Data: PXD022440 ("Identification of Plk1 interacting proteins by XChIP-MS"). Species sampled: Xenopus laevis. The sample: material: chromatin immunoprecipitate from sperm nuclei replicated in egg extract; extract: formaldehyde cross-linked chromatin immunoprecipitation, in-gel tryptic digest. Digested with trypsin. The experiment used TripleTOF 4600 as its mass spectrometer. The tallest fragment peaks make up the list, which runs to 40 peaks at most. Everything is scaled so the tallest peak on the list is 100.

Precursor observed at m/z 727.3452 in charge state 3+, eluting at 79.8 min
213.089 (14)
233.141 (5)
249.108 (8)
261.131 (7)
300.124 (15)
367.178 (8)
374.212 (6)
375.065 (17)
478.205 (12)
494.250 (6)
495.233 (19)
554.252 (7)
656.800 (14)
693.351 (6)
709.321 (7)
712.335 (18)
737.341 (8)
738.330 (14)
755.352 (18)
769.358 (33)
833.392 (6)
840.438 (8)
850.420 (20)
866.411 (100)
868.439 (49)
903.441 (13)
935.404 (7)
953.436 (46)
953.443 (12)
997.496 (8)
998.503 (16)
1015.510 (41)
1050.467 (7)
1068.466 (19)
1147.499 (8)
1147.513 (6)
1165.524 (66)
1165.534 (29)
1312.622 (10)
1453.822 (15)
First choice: QHTQPYIFPDSPGGTSYER
Probability: 99%
Alternative assignments: n/a
Modified residues: none; Calculated mass: 2178.9970 Da; Mass error: +7.7 ppm; Backbone bonds with an ion: 11 of 18; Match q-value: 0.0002; Neutral mass: 2179.014 Da; Order not shown by the fragments: Q1-T3, P5-Y6, G14-T15, S16-R19
Peaks accounted for:
int. PD	213.09
int. PDS	300.12
b(3)	367.18
int. PYI	374.21
b(4)-17	478.21
b(4)	495.23
y(4)	554.25
y(12)(2+)	656.80
y(6)	712.34
b(6)-18	737.34
b(6)-17	738.33
b(6)	755.35
y(7)	769.36
b(7)-18	850.42
y(8)	866.41
b(7)	868.44
y(9)	953.44
b(8)-18	997.50
b(8)-17	998.50
b(8)	1015.51
y(10)-18	1050.47
y(10)	1068.47
y(11)-18	1147.50
y(11)	1165.52